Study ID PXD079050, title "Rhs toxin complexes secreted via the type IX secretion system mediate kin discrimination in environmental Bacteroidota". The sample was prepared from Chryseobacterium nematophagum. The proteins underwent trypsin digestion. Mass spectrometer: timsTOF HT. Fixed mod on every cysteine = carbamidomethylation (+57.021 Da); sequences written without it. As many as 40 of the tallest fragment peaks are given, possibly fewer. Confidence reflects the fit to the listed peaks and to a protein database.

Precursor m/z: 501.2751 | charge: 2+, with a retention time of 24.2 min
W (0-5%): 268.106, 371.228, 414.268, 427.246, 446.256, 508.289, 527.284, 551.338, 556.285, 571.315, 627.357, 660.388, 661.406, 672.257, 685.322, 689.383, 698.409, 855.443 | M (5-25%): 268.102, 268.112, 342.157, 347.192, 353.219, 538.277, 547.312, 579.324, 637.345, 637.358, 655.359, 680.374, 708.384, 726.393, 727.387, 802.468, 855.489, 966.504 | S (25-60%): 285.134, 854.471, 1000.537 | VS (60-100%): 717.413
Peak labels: {"347.192": "y3", "446.256": "y4", "547.312": "y5", "660.388": "y6", "717.413": "y7", "854.471": "y8", "285.134": "b2", "342.157": "b3", "556.285": "b5", "655.359": "b6", "726.393": "b7", "855.443": "b8", "538.277": "b5-18", "637.345": "b6-18", "708.384": "b7-18", "627.357": "a6", "371.228": "internal GITV"}
Sequence: FHGITVAEK - 99%
PTMs: none; Theoretical neutral mass: 1000.5342 Da; Matched intensity: 64%; Bonds covered: 8 of 8; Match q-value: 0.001; From protein: Elongation factor Ts (tsf, A0A3M7L7Q4); Neutral mass: 1000.536 Da; Residues whose order the peaks leave open: none